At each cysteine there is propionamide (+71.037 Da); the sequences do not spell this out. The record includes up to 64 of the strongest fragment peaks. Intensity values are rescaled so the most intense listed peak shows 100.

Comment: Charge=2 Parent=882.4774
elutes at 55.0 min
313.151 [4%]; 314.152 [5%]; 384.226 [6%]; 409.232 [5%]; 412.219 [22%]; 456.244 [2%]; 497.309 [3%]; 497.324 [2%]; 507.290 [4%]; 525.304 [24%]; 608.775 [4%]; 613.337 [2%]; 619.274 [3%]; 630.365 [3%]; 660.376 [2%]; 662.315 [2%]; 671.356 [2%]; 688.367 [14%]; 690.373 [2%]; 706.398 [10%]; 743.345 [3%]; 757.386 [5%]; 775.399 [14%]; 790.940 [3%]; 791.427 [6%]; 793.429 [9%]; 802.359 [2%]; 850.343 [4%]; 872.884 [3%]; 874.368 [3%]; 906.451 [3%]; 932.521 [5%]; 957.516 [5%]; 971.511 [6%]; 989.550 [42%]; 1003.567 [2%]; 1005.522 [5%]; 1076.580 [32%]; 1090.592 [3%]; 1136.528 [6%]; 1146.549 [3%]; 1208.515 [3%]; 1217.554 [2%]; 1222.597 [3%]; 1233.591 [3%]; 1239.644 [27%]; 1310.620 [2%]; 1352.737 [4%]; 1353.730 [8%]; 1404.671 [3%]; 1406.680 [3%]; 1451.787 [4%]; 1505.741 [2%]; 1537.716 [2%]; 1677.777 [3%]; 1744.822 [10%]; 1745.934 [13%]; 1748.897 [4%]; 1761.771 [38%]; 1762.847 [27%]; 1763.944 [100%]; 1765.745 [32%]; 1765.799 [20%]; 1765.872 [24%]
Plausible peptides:
  SPQVLYSPVSPLSPHR (almost certain)
Modified residues: none; Chemical formula: C80H126N22O23; Calculated monoisotopic mass: 1762.9366 Da; Matched intensity: 54%; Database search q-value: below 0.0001; Order not fixed by the main ion series: S1-Q3, P8-V9, P11-S13, P14-R16
Peak labels:
313.151 [4%] [b3]; 314.152 [5%] [?]; 384.226 [6%] [a4]; 409.232 [5%] [y3]; 412.219 [22%] [b4]; 456.244 [2%] [?]; 497.309 [3%] [a5]; 497.324 [2%] [?]; 507.290 [4%] [b5-H2O]; 525.304 [24%] [b5]; 608.775 [4%] [?]; 613.337 [2%] [?]; 619.274 [3%] [?]; 630.365 [3%] [?]; 660.376 [2%] [?]; 662.315 [2%] [?]; 671.356 [2%] [?]; 688.367 [14%] [b6]; 690.373 [2%] [?]; 706.398 [10%] [y6]; 743.345 [3%] [?]; 757.386 [5%] [b7-H2O]; 775.399 [14%] [b7]; 790.940 [3%] [?]; 791.427 [6%] [?]; 793.429 [9%] [y7]; 802.359 [2%] [?]; 850.343 [4%] [?]; 872.884 [3%] [?]; 874.368 [3%] [?]; 906.451 [3%] [?]; 932.521 [5%] [?]; 957.516 [5%] [?]; 971.511 [6%] [b9]; 989.550 [42%] [y9]; 1003.567 [2%] [?]; 1005.522 [5%] [?]; 1076.580 [32%] [y10]; 1090.592 [3%] [?]; 1136.528 [6%] [?]; 1146.549 [3%] [?]; 1208.515 [3%] [?]; 1217.554 [2%] [?]; 1222.597 [3%] [?]; 1233.591 [3%] [?]; 1239.644 [27%] [y11]; 1310.620 [2%] [?]; 1352.737 [4%] [y12]; 1353.730 [8%] [?]; 1404.671 [3%] [?]; 1406.680 [3%] [?]; 1451.787 [4%] [y13]; 1505.741 [2%] [?]; 1537.716 [2%] [?]; 1677.777 [3%] [?]; 1744.822 [10%] [?]; 1745.934 [13%] [?]; 1748.897 [4%] [?]; 1761.771 [38%] [?]; 1762.847 [27%] [?]; 1763.944 [100%] [p]; 1765.745 [32%] [?]; 1765.799 [20%] [?]; 1765.872 [24%] [?]

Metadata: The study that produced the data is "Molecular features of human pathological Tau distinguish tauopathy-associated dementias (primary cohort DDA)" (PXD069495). The sample analysed here came from Homo sapiens. Protein digestion was performed with trypsin. The instrument used was timsTOF Pro.